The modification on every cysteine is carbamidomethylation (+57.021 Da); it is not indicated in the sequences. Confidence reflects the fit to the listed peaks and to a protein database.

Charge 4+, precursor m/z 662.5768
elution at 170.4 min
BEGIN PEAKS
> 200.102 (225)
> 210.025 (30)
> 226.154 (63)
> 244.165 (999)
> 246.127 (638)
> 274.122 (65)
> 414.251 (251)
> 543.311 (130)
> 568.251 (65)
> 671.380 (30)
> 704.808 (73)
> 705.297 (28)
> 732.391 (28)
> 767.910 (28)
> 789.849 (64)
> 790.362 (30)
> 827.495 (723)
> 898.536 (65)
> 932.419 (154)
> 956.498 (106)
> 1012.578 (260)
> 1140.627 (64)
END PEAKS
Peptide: CLNGLEHFDQGHVAIDGLQLADPK
Confidence in the match: 0.90
Also possible: -
Calculated monoisotopic mass: 2646.2860 Da; Matched intensity: 58%; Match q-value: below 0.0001; Protein: Glutamine transport ATP-binding protein GlnQ (glnQ, Q88D07); Residues: 50-73; Taxon: Pseudomonas putida; Neutral mass: 2646.278 Da
What each peak is:
  226.154 y2-H2O
  244.165 y2
  246.127 a2
  274.122 b2
  543.311 y5
  671.380 y6
  704.808 b12 2+
  789.849 b14 2+
  932.419 b17 2+
  956.498 y9
  1140.627 y11

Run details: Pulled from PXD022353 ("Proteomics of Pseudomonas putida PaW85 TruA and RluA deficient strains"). Source species: Pseudomonas putida KT2440. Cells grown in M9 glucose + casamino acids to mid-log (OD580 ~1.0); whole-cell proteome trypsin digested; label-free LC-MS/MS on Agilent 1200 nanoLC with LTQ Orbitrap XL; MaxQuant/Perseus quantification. Sample conditions: strain: PaW85 (KT2440 isogenic); material: whole cells; genotype: rluA deletion; medium: M9 glucose + casamino acids; time: mid-log phase. Proteins were digested with trypsin. Measurements were performed with LTQ Orbitrap XL as the instrument.